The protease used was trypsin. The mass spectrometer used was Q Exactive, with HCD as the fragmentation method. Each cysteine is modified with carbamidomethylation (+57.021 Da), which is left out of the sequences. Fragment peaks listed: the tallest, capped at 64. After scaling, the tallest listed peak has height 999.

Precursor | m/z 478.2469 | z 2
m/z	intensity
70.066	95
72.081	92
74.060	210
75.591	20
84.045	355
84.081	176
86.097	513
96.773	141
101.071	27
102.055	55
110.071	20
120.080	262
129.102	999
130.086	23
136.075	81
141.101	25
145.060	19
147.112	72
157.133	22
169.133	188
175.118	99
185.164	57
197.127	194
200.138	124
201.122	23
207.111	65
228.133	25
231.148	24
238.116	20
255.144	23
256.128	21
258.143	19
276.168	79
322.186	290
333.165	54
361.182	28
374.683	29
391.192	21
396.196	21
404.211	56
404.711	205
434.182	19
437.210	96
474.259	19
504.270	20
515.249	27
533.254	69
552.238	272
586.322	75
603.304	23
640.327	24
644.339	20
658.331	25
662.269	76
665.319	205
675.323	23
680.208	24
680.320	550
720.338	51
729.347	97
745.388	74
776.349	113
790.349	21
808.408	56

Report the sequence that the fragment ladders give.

Precursor record: m/z 478.2469 | charge 2+ | neutral mass 954.479 Da.

y ions: C-terminus first, starting mass water plus a proton (19.018):
y1 147.112: +128.094 = K
y3 404.211: +257.099 = possibly A + W, or C(+57.02) + P, or E + Q
y4 533.254: +129.043 = E
y5 680.320: +147.066 = F
y6 808.408: +128.088 = K
From the last y ion up to MH+: 147.08 = F

Together the steps give FKFE[257.099]K, with each open stretch written as its mass.

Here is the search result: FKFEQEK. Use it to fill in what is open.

QE weighs 257.101, for the gap of 257.099.
Its calculated mass is 954.481 Da, and the precursor gives 954.479.

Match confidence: 0.95
Marked peaks: {"imm E-H2O": 84.045, "imm K-NH3": 84.081, "imm Q": 101.071, "imm E": 102.055, "imm F": 120.080, "y1-H2O": 129.102, "y1-NH3": 130.086, "y1": 147.112, "y2-H2O": 258.143, "b2": 276.168, "y6-NH3++": 396.196, "y3": 404.211, "y6++": 404.711, "y4": 533.254, "y5": 680.320, "y6": 808.408}